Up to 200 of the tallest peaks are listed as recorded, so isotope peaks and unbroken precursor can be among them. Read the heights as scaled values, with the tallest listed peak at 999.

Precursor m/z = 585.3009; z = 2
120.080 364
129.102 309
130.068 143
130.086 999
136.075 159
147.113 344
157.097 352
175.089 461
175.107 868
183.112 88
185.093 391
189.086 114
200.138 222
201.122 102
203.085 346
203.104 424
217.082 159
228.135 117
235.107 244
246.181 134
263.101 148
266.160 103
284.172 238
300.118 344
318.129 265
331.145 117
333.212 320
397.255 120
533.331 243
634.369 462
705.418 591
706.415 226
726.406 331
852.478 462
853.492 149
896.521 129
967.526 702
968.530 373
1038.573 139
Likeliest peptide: TTDFATSLSVK
Reliability: 0.90
Modified residues: none
Formula: C51H84N12O19
Intensity explained: 74%
Protein's organism: Rattus norvegicus
Measured neutral mass: 1168.587 Da
Residues the ladder does not order: S7-L8
Identified fragments: 147.113 (y1) | 246.181 (y2) | 333.212 (y3) | 533.331 (y5) | 634.369 (y6) | 705.418 (y7) | 852.478 (y8) | 967.526 (y9) | 203.104 (b2) | 318.129 (b3) | 129.102 (y1-H2O) | 130.086 (y1-NH3) | 185.093 (b2-H2O) | 300.118 (b3-H2O) | 175.107 (a2) | 183.112 (internal SL-H2O) | 189.086 (internal TS) | 201.122 (internal SL) | 217.082 (internal TD) | 235.107 (internal DF-CO) | 263.101 (internal DF) | 120.080 (imm F) | 706.415 (y7 isotope) | 968.530 (y9 isotope)

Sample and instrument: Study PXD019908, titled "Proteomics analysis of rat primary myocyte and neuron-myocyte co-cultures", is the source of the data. The sample was sourced from Rattus norvegicus. Protease used: trypsin. Source instrument: Q Exactive.